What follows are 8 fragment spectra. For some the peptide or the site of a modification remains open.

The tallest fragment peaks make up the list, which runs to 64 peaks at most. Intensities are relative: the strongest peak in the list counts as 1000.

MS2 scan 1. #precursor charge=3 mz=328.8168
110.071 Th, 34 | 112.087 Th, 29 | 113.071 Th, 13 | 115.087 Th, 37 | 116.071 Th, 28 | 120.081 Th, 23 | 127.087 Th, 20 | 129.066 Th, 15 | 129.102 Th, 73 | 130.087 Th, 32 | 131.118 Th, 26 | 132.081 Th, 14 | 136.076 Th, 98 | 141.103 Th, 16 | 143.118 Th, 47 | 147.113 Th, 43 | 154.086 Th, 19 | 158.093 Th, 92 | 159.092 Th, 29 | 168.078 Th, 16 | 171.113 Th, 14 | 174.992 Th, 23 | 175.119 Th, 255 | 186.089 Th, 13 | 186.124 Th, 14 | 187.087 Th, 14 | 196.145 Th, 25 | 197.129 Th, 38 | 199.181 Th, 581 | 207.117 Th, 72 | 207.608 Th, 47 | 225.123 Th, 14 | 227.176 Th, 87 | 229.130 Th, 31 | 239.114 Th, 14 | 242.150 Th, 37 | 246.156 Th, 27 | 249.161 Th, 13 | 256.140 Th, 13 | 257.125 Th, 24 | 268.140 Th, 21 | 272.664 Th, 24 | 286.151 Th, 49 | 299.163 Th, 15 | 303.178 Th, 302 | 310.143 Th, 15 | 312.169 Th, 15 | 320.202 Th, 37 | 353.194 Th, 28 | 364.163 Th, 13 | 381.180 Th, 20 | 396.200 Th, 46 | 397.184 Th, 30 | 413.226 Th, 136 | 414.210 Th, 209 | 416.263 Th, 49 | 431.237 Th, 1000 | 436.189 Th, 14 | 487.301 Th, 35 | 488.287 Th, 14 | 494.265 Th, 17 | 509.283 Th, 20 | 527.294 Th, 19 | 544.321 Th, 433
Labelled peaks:
147.113,y1
436.189,y3
364.163,y6^2
129.102,y1-H2O
130.087,y1-NH3
110.071,imm. H
159.092,imm. W
Possible peptides:
1. AWGPHC(+57.02)EK: fairly confident
Calculated monoisotopic mass: 983.4283 Da; Protein: Latent-transforming growth factor beta-binding protein 1 (LTBP1, Q14766)

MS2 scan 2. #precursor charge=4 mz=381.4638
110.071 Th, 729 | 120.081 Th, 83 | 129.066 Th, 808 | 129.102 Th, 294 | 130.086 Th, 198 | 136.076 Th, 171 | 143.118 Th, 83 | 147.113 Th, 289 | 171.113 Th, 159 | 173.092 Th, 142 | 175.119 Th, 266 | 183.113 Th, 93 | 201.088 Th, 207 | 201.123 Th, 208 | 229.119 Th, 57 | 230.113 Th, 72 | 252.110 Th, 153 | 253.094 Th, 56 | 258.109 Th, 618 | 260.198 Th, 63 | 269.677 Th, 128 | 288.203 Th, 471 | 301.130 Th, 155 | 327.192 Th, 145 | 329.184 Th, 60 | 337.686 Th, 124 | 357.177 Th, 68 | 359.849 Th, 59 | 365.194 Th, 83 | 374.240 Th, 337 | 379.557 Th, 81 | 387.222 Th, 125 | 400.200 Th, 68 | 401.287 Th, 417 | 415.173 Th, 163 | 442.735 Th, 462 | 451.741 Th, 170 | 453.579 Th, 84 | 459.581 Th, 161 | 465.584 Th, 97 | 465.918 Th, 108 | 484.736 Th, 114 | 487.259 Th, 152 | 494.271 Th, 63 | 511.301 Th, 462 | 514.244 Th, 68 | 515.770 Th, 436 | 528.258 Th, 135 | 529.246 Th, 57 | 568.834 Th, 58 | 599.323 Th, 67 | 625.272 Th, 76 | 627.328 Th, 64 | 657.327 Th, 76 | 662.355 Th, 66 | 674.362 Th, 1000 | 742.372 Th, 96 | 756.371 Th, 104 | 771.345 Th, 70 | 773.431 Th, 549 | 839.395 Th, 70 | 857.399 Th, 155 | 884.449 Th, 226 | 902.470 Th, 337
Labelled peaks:
175.119,y1
288.203,y2
401.287,y3
269.677,y4^2
327.192,y5^2
568.834,y9^2
379.557,y9^3
465.584,y11^3
484.736,b8-NH3^2
110.071,imm. H
465.918,y11^3 13C
Possible peptides:
1. KEEIRVDDHIIR: confident
Calculated monoisotopic mass: 1521.8263 Da; Protein: Semaphorin-3A (SEMA3A, Q14563)

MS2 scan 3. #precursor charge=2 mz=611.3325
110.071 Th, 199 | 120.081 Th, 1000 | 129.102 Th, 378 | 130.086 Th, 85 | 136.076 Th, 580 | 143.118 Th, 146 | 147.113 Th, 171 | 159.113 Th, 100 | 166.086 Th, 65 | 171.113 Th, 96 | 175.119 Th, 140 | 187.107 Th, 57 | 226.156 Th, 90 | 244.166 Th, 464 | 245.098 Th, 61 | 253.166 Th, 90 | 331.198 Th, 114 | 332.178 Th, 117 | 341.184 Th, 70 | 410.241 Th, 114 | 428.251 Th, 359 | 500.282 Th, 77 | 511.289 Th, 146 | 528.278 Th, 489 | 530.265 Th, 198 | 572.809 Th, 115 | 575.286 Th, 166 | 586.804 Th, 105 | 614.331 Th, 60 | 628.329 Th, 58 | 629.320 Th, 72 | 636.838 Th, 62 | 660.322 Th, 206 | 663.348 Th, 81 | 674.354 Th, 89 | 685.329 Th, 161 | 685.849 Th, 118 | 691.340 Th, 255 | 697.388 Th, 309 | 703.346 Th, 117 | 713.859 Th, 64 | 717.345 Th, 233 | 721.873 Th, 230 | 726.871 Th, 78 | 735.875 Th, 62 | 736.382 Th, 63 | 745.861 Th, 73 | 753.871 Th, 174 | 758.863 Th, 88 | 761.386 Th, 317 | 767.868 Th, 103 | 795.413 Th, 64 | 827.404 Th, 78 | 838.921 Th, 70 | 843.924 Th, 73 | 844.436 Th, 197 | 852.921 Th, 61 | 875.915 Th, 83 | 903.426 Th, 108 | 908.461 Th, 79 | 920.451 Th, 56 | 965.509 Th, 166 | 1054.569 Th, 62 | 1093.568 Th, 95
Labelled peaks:
175.119,y1
965.509,y8
1093.568,y9
120.081,imm. F
Possible peptides:
1. KQSLENFLSR: fairly confident
Calculated monoisotopic mass: 1220.6513 Da; Protein: Coiled-coil domain-containing protein 80 (CCDC80, Q76M96)

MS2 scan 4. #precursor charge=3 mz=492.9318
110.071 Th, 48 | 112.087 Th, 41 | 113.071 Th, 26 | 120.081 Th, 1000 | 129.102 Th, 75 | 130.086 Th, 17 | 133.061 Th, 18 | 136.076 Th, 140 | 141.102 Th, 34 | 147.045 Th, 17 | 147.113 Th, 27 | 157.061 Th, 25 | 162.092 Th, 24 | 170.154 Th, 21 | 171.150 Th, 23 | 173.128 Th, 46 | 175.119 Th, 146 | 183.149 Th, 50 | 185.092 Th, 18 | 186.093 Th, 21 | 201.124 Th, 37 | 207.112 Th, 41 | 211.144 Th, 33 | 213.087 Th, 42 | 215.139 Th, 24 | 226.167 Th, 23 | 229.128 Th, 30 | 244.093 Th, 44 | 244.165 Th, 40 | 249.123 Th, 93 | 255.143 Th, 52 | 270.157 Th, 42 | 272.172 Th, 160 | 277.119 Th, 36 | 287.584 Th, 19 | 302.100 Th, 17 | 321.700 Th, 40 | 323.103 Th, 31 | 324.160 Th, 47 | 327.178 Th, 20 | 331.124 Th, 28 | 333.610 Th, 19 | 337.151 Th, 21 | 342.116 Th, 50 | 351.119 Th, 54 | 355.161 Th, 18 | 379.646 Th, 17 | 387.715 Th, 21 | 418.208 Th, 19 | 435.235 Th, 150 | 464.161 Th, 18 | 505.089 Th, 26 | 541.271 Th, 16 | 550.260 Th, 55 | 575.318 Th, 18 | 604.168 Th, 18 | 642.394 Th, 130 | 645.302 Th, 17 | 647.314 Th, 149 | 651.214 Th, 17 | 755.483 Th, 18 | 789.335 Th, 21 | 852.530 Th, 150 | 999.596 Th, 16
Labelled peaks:
175.119,y1
642.394,y5
321.700,y5^2
755.483,y6
852.530,y7
999.596,y8
207.112,a2
183.149,internal PL-CO
211.144,internal PL
244.093,internal DQ
331.124,internal SDQ
112.087,imm. R-NH3
120.081,imm. F
Possible peptides:
1. FSDQFPLPLKER: fairly confident
Calculated monoisotopic mass: 1475.7773 Da; Protein: Transportin-1 (TNPO1, Q92973)

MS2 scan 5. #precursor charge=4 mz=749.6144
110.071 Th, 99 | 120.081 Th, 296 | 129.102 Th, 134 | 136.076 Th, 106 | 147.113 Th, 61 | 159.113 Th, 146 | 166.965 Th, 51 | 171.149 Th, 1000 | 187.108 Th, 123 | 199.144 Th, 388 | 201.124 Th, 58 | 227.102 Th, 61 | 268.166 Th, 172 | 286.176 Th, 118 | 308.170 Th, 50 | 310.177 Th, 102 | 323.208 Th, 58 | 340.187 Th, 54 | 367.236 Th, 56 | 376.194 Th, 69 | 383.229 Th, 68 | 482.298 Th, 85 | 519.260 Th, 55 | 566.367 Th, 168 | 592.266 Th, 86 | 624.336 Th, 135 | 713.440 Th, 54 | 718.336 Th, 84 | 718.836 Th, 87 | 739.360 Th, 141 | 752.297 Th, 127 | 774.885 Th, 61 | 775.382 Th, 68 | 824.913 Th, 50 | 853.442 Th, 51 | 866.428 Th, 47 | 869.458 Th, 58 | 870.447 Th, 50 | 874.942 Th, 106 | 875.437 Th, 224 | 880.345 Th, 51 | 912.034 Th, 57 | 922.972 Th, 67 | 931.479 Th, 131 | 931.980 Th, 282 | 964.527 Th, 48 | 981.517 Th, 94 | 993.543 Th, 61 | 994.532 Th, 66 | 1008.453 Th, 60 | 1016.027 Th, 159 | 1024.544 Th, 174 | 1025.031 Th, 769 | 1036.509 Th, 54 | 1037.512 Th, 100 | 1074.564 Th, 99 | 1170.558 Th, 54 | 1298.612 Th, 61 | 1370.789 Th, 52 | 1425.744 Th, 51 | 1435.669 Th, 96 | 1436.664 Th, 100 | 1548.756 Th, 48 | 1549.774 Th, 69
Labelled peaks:
376.194,y3
592.266,y5
752.297,y6
880.345,y7
308.170,b3
869.458,b8
964.527,b9-H2O
1549.774,b14-NH3
110.071,imm. H
120.081,imm. F
Possible peptides:
1. AVHLFVDSLVNQDKPSFAFQC(+57.02)TDSNR: tentative

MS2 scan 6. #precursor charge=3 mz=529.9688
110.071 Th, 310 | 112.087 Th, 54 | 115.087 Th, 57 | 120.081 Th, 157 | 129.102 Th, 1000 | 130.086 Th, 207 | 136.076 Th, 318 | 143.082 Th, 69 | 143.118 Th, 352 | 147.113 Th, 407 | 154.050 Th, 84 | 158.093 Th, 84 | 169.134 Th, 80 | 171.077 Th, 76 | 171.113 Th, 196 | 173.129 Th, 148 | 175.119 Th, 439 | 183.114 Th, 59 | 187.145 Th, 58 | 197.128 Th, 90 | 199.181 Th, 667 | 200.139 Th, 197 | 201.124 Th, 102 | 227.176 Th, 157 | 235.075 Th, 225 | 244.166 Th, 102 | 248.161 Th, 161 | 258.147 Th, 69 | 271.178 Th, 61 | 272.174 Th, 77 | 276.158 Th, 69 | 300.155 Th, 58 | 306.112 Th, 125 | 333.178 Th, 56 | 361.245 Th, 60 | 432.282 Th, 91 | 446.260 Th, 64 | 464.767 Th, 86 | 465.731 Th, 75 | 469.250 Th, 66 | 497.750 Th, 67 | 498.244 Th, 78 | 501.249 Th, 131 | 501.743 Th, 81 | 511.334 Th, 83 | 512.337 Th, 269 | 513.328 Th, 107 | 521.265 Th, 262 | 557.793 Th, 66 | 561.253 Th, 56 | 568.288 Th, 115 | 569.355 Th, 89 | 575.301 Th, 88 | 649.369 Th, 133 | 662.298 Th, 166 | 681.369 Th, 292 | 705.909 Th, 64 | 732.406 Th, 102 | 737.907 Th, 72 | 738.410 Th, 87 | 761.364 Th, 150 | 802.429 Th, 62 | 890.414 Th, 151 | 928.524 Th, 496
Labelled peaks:
147.113,y1
248.161,y2
361.245,y3
432.282,y4
732.406,y6
928.524,y8
464.767,y8^2
681.369,y12^2
737.907,y13^2
227.176,b2
129.102,y1-H2O
130.086,y1-NH3
649.369,y12-CH4SO^2
705.909,y13-CH4SO^2
199.181,a2
306.112,internal SM(+15.99)A
568.288,internal PVYHA
110.071,imm. H
136.076,imm. Y
738.410,y13^2 13C
Possible peptides:
1. LLSM(+15.99)AKPVYHAITK: confident
Calculated monoisotopic mass: 1586.8854 Da; Protein: U5 small nuclear ribonucleoprotein 200 kDa helicase (SNRNP200, O75643)

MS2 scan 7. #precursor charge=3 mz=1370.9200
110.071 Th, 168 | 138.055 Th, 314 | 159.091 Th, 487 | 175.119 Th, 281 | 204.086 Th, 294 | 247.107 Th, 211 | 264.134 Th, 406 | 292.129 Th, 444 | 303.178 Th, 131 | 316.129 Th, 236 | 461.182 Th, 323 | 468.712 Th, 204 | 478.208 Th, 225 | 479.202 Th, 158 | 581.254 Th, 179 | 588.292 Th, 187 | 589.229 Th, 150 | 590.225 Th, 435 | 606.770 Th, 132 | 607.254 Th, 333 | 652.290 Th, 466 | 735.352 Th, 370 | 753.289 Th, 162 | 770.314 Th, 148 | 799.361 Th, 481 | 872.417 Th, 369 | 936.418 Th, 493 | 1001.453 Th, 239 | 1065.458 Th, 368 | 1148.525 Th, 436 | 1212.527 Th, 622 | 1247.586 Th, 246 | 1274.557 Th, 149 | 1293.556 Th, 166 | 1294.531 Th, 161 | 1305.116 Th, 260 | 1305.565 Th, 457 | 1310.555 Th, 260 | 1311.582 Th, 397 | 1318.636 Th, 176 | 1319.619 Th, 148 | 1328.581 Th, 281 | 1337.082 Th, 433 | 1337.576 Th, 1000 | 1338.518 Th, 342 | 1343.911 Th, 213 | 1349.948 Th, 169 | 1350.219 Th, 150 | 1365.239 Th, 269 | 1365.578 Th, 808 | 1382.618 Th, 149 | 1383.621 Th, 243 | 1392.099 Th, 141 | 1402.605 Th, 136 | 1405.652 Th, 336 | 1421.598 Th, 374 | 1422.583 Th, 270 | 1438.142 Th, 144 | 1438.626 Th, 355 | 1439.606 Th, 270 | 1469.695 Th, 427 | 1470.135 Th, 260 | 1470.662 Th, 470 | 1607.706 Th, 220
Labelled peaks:
175.119,y1
303.178,y2
581.254,y4
652.290,y5
799.361,y6
936.418,y7
468.712,y7^2
1065.458,y8
1212.527,y9
606.770,y9^2
1311.582,y10
1382.618,y11
1337.082,y23^2
292.129,b2
478.208,b3
607.254,b4
770.314,b5
1310.555,b9
1438.626,b10
588.292,y5-CH4SO
872.417,y7-CH4SO
1148.525,y9-CH4SO
1318.636,y11-CH4SO
1392.099,y24-H2O^2
461.182,b3-NH3
590.225,b4-NH3
753.289,b5-NH3
1421.598,b10-NH3
264.134,a2
1365.239,parent-NH3^3
316.129,internal WE
110.071,imm. H
159.091,imm. W
1337.576,y23^2 13C
1365.578,parent-NH3^3 13C
1383.621,y11 13C
Possible peptides:
1. QYWEYQFQHQPSQEEC(+57.02)EGSSLSAVFEHFAMM(+15.99)QR: tentative
2. QYWEYQFQHQPSQEEC(+57.02)EGSSLSAVFEHFAM(+15.99)MQR: doubtful
Protein: Vitronectin (VTN, P04004)

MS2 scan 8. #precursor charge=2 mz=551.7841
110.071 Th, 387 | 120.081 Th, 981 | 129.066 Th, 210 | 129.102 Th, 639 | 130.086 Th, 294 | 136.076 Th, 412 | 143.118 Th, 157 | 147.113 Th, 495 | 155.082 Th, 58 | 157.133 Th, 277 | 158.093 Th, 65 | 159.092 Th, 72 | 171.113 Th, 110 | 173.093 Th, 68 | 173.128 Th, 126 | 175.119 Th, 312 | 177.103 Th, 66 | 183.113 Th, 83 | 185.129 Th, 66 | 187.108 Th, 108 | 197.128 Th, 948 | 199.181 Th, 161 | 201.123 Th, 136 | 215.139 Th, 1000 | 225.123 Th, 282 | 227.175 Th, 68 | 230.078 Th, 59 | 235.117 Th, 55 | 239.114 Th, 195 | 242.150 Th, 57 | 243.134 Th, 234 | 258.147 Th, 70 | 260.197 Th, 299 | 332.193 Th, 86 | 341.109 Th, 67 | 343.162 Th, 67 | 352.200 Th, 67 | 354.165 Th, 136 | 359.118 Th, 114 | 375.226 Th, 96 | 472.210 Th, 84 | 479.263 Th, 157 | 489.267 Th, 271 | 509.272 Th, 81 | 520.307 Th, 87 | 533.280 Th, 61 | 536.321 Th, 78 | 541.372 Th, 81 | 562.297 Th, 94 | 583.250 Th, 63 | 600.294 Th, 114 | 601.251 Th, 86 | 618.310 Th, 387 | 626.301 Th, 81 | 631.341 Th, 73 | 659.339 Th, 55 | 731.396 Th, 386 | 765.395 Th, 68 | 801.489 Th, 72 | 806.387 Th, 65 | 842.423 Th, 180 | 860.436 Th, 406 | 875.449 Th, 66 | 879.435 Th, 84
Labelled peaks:
147.113,y1
260.197,y2
375.226,y3
489.267,y4
618.310,y5
731.396,y6
860.436,y7
243.134,b2
129.102,y1-H2O
130.086,y1-NH3
600.294,y5-H2O
842.423,y7-H2O
225.123,b2-H2O
354.165,b3-H2O
215.139,a2
341.109,internal END-H2O
343.162,internal NDL
359.118,internal END
Possible peptides:
1. EIELENDLK: confident
Calculated monoisotopic mass: 1101.5554 Da; Protein: Tubulin-specific chaperone E (TBCE, Q15813)

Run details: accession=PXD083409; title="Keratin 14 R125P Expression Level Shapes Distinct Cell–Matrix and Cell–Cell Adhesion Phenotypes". Biological source: Homo sapiens. Sample conditions: material: integrin adhesion complexes from keratinocytes; time: 72 h culture; extract: DTBP-crosslinked integrin adhesion complex isolation, in-gel trypsin digestion. The protease used was trypsin. MS used: Q Exactive HF.